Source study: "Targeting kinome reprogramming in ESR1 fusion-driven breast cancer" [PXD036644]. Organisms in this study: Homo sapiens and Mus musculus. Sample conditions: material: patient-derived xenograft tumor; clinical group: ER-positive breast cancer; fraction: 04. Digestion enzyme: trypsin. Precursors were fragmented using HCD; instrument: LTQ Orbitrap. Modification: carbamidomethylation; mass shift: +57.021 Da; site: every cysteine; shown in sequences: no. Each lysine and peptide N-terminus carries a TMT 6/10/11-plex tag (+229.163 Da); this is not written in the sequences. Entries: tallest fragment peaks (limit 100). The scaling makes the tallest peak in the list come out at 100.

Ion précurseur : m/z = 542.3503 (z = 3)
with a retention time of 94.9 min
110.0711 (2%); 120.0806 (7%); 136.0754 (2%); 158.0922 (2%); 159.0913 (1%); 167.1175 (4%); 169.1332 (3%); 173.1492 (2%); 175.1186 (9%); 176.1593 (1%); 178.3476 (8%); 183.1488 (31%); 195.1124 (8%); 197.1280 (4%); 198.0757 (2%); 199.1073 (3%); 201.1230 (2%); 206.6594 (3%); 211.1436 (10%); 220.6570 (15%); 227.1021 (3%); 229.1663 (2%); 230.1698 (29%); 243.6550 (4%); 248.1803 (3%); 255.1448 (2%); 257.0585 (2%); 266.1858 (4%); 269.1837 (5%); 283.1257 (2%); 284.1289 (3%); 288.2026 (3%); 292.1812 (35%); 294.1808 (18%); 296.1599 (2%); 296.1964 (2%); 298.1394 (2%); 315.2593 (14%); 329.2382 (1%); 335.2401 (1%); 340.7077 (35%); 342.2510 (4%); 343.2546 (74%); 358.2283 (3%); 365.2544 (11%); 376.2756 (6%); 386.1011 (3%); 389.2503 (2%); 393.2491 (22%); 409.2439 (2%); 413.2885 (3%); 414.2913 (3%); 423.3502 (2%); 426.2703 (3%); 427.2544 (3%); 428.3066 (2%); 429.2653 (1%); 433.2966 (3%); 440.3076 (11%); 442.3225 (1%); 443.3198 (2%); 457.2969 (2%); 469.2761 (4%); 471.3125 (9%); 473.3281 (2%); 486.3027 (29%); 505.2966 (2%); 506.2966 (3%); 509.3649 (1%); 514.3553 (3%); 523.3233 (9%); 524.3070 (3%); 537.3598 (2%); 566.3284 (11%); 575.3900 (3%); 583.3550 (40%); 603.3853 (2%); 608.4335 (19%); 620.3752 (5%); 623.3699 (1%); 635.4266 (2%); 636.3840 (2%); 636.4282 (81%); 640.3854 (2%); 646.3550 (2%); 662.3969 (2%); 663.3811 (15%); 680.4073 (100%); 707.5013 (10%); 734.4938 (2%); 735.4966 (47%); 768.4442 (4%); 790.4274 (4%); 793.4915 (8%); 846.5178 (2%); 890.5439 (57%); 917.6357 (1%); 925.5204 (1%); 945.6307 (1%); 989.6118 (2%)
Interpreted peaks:
y1: 175.1186
y2: 288.2026
y3: 389.2503
y4: 486.3027
y4²⁺: 243.6550
y5: 583.3550
y5²⁺: 292.1812
y6: 680.4073
y6²⁺: 340.7077
y7: 793.4915
y8: 890.5439
y9: 989.6118
b1: 343.2546
b2: 440.3076
b3: 537.3598
b4: 636.4282
b5: 735.4966
b7: 945.6307
y1-NH3: 158.0922
y4-NH3: 469.2761
y5-NH3: 566.3284
y6-H2O: 662.3969
y6-NH3: 663.3811
a1: 315.2593
a3: 509.3649
a4: 608.4335
a5: 707.5013
a7: 917.6357
PP-CO internal: 167.1175
PV-CO internal: 169.1332
PL-CO internal: 183.1488
PP internal: 195.1124
PV internal: 197.1280
PT internal: 199.1073
PL internal: 211.1436
PPV internal: 294.1808
PPT internal: 296.1599
PVV internal: 296.1964
PPVV internal: 393.2491
PPTL internal: 409.2439
PPPTL internal: 506.2966
PPVVPL internal: 603.3853
tag ion: 230.1698
Proposed peptide: LPPVVPLPPPTLR, probability 0.99
Chemical formula: C76[13C]4H134N17[15N]O17
Error: +0.7 ppm
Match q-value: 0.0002
Measured neutral mass: 1624.029 Da
Order not shown by the fragments: none